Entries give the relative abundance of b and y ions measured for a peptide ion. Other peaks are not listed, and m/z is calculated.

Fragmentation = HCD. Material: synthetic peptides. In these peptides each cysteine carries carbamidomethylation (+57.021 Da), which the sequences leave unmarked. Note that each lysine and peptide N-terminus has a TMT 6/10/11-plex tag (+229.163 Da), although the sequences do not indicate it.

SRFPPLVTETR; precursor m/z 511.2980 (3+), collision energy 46
m/z: 175.119 | I: 82 (y1)
m/z: 237.155 | I: 97 (b2^2)
m/z: 276.167 | I: 100 (y2)
m/z: 310.690 | I: 9 (b3^2)
m/z: 317.202 | I: 17 (b1)
m/z: 359.216 | I: 31 (b4^2)
m/z: 405.209 | I: 7 (y3)
m/z: 407.742 | I: 37 (b5^2)
m/z: 408.235 | I: 17 (y7^2)
m/z: 456.761 | I: 3 (y8^2)
m/z: 464.284 | I: 37 (b6^2)
m/z: 473.303 | I: 16 (b2)
m/z: 506.257 | I: 29 (y4)
m/z: 513.819 | I: 11 (b7^2)
m/z: 564.342 | I: 5 (b8^2)
m/z: 605.325 | I: 39 (y5)
m/z: 620.372 | I: 5 (b3)
m/z: 628.864 | I: 2 (b9^2)
m/z: 679.388 | I: 1 (b10^2)
m/z: 718.409 | I: 24 (y6)
m/z: 814.477 | I: 2 (b5)
m/z: 815.462 | I: 47 (y7)
m/z: 912.515 | I: 26 (y8)
m/z: 927.561 | I: 11 (b6)
m/z: 1026.630 | I: 1 (b7)
m/z: 1059.583 | I: 6 (y9)

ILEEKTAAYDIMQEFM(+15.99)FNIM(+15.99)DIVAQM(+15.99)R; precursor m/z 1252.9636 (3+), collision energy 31
m/z: 175.119 | I: 9 (y1)
m/z: 322.154 | I: 9 (y2)
m/z: 343.254 | I: 16 (b1)
m/z: 450.213 | I: 14 (y3)
m/z: 456.338 | I: 6 (b2)
m/z: 521.250 | I: 39 (y4)
m/z: 536.344 | I: 4 (b5^2)
m/z: 585.381 | I: 8 (b3)
m/z: 586.868 | I: 5 (b6^2)
m/z: 620.318 | I: 21 (y5)
m/z: 622.387 | I: 13 (b7^2)
m/z: 657.905 | I: 16 (b8^2)
m/z: 714.424 | I: 8 (b4)
m/z: 733.403 | I: 16 (y6)
m/z: 739.437 | I: 13 (b9^2)
m/z: 796.950 | I: 100 (b10^2)
m/z: 832.386 | I: 1 (y13^2)
m/z: 848.429 | I: 12 (y7)
m/z: 853.492 | I: 51 (b11^2)
m/z: 919.013 | I: 35 (b12^2)
m/z: 983.042 | I: 36 (b13^2)
m/z: 995.465 | I: 18 (y8)
m/z: 1047.563 | I: 55 (b14^2)
m/z: 1071.681 | I: 4 (b5)
m/z: 1108.549 | I: 9 (y9)
m/z: 1121.098 | I: 27 (b15^2)
m/z: 1172.729 | I: 4 (b6)
m/z: 1194.615 | I: 17 (b16^2)
m/z: 1222.592 | I: 13 (y10)
m/z: 1243.766 | I: 6 (b7)
m/z: 1268.149 | I: 6 (b17^2)
m/z: 1314.803 | I: 6 (b8)
m/z: 1325.171 | I: 5 (b18^2)
m/z: 1369.660 | I: 9 (y11)
m/z: 1381.713 | I: 5 (b19^2)
m/z: 1477.867 | I: 4 (b9)
m/z: 1512.744 | I: 1 (b21^2)
m/z: 1516.696 | I: 3 (y12)
m/z: 1592.894 | I: 8 (b10)
m/z: 1663.764 | I: 1 (y13)
m/z: 1705.978 | I: 5 (b11)
m/z: 1792.807 | I: 1 (y14)
m/z: 1837.018 | I: 4 (b12)

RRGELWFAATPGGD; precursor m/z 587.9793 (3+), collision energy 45
m/z: 134.045 | I: 57 (y1)
m/z: 191.066 | I: 24 (y2)
m/z: 248.088 | I: 19 (y3)
m/z: 271.690 | I: 5 (b2^2)
m/z: 300.201 | I: 4 (b3^2)
m/z: 345.140 | I: 100 (y4)
m/z: 364.722 | I: 43 (b4^2)
m/z: 386.271 | I: 6 (b1)
m/z: 421.264 | I: 18 (b5^2)
m/z: 446.188 | I: 4 (y5)
m/z: 514.304 | I: 54 (b6^2)
m/z: 587.838 | I: 84 (b7^2)
m/z: 623.356 | I: 82 (b8^2)
m/z: 658.875 | I: 27 (b9^2)
m/z: 1027.600 | I: 4 (b6)

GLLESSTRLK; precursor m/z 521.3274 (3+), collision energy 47
m/z: 287.192 | I: 54 (b1)
m/z: 323.234 | I: 4 (y3^2)
m/z: 373.758 | I: 4 (y4^2)
m/z: 376.276 | I: 83 (y1)
m/z: 400.276 | I: 100 (b2)
m/z: 417.274 | I: 2 (y5^2)
m/z: 460.790 | I: 13 (y6^2)
m/z: 489.360 | I: 51 (y2)
m/z: 513.360 | I: 60 (b3)
m/z: 525.311 | I: 2 (y7^2)
m/z: 537.311 | I: 6 (b8^2)
m/z: 581.853 | I: 3 (y8^2)
m/z: 638.395 | I: 2 (y9^2)
m/z: 642.402 | I: 35 (b4)
m/z: 729.434 | I: 12 (b5)
m/z: 917.514 | I: 4 (b7)
m/z: 920.573 | I: 3 (y6)
m/z: 1049.615 | I: 5 (y7)
m/z: 1162.699 | I: 2 (y8)